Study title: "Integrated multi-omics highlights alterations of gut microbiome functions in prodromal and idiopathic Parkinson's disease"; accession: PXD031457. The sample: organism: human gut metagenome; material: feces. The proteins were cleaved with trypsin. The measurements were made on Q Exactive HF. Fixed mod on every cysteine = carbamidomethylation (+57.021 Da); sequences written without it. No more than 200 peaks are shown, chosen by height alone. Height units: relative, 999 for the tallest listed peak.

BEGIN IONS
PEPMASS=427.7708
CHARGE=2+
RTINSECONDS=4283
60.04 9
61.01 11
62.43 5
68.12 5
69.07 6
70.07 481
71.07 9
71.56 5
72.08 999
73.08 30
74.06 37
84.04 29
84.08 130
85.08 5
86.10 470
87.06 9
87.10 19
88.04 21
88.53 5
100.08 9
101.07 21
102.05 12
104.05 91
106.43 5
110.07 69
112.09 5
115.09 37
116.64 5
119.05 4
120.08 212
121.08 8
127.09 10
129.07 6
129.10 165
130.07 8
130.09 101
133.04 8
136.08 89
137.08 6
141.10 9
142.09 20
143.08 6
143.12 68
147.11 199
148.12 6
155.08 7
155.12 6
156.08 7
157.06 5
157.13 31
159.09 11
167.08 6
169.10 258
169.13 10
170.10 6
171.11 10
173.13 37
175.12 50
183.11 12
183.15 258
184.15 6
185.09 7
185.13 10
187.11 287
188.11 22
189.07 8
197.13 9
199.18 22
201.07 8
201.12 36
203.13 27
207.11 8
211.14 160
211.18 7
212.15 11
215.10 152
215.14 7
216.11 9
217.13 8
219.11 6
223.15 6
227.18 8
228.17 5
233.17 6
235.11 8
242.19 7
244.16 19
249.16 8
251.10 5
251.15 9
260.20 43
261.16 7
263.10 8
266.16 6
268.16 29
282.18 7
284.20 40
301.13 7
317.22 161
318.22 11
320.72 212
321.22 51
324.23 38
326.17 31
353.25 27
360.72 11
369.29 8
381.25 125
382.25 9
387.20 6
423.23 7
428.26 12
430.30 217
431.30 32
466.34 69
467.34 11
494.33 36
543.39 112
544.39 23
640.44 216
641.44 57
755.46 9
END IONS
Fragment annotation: 72.08 [imm V], 70.07 [imm P], 86.10 [imm L/I], 187.11 [a2], 183.15 [internal-PL-CO], 430.30 [y4], 640.44 [y6], 320.72 [y6^2+], 147.11 [y1], 129.10 [y1-H2O], 317.22 [y3], 211.14 [internal-PL], 215.10 [b2], 84.08 [imm K-NH3], 381.25 [internal-PLIG], 543.39 [y5], 130.09 [y1-NH3], 143.12 [internal-IG-CO], 641.44 [y6 iso1], 321.22 [y6^2+ iso1], 260.20 [y2], 284.20 [internal-LIG], 324.23 [internal-PLI], 494.33 [internal-PLIGL], 431.30 [y4 iso1], 326.17 [internal-DPL], 73.08 [imm V iso1], 544.39 [y5 iso1], 188.11 [a2 iso1], 199.18 [internal-LI-CO], 88.04 [imm D], 87.10 [imm L/I iso1], 318.22 [y3 iso1], 212.15 [internal-PL iso1], 171.11 [internal-IG], 755.46 [y7], 216.11 [b2 iso1], 71.07 [imm P iso1], 382.25 [internal-PLIG iso1], 227.18 [internal-LI], 242.19 [y2-H2O], 184.15 [internal-PL-CO iso1], 148.12 [y1 iso1], 85.08 [imm K-NH3 iso1]
Hits: {"VDPLIGLK": "99%"}
PTMs: none
Theoretical neutral mass: 853.5273 Da
Error: -0.3 ppm